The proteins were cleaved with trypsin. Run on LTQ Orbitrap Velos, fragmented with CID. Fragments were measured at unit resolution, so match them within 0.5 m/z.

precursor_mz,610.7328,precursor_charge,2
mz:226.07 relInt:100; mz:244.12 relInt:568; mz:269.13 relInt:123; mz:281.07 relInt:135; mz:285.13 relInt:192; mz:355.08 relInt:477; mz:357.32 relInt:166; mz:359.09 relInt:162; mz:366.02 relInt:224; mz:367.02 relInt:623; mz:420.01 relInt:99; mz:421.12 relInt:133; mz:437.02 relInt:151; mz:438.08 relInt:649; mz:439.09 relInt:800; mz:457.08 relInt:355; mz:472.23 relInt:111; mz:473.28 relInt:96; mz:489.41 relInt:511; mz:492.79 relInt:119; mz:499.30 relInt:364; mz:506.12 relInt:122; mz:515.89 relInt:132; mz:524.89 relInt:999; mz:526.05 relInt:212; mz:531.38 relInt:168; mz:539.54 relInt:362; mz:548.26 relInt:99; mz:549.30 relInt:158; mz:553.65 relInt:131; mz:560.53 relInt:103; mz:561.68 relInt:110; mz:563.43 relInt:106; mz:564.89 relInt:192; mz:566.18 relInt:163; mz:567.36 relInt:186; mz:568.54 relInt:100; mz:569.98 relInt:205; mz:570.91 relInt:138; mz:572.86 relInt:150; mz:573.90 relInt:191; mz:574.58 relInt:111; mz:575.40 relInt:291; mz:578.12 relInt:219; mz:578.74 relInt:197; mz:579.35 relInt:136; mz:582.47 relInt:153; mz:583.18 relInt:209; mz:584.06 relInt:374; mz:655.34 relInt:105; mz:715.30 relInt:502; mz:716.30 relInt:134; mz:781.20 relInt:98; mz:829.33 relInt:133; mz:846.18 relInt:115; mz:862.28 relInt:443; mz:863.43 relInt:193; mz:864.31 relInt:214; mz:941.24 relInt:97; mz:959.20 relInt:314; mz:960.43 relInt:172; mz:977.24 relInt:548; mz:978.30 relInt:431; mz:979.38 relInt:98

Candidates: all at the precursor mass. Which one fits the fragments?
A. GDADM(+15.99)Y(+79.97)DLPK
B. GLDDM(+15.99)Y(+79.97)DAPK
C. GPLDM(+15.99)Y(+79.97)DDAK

Answer A: GDADM(+15.99)Y(+79.97)DLPK. Count the b and y ions that match: 12 for A, 5 for B and 2 for C.

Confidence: firm, 99%
Peak annotations: 244.12 (y2) | 357.32 (y3) | 472.23 (y4) | 715.30 (y5) | 862.28 (y6) | 489.41 (y7++) | 524.89 (y8++) | 359.09 (b4) | 506.12 (b5) | 864.31 (b7) | 846.18 (b7-H2O) | 959.20 (b8-H2O) | 226.07 (b3-H2O or y2-H2O) | 977.24 (y7 or b8) | 716.30 (y5 isotope) | 863.43 (y6 isotope)